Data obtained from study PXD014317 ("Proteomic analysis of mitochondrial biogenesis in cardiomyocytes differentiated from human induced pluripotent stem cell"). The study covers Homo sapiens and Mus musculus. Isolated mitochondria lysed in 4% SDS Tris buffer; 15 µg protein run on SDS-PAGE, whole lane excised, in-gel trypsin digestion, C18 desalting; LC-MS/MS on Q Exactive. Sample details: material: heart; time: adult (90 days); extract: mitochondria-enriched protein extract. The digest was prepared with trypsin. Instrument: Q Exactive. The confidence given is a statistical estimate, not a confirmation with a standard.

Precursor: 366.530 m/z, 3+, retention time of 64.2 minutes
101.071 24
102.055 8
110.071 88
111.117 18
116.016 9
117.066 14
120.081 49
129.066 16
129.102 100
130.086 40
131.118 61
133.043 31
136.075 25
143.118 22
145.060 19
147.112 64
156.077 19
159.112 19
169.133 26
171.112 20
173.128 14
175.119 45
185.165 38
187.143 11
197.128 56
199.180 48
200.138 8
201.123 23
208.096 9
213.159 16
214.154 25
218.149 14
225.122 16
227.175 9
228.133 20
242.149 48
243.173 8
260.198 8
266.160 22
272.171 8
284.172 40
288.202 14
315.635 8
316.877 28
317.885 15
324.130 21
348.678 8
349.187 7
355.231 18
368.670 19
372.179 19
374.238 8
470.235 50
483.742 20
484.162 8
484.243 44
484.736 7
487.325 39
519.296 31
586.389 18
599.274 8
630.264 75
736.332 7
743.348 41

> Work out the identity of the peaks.
y1: 147.112
y2: 284.172
y4: 470.235
y5: 630.264
y5++: 315.635
y6: 743.348
y6++: 372.179
b2: 242.149
b3: 355.231
y1-H2O: 129.102
y1-NH3: 130.086
y2-H2O: 266.160
y8-H2O++: 483.742
b2-NH3: 225.122
a2: 214.154
internal GEH: 324.130
internal C[+57.0215]GEH: 484.162
immonium Q: 101.071
immonium E: 102.055
immonium H: 110.071
immonium C(cam): 133.043

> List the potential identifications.
LQLLC[+57.0215]GEHK, probability 99%

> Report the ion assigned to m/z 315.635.
The peak at m/z 315.635 is the ion y5++, which here means the last 5 residues (CGEHK), charge 2+.

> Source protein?
Metaxin-1 (Mtx1, P47802, Mus musculus), residues 151 to 159.

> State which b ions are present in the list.
b2 and b3.

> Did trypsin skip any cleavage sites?
Zero missed sites.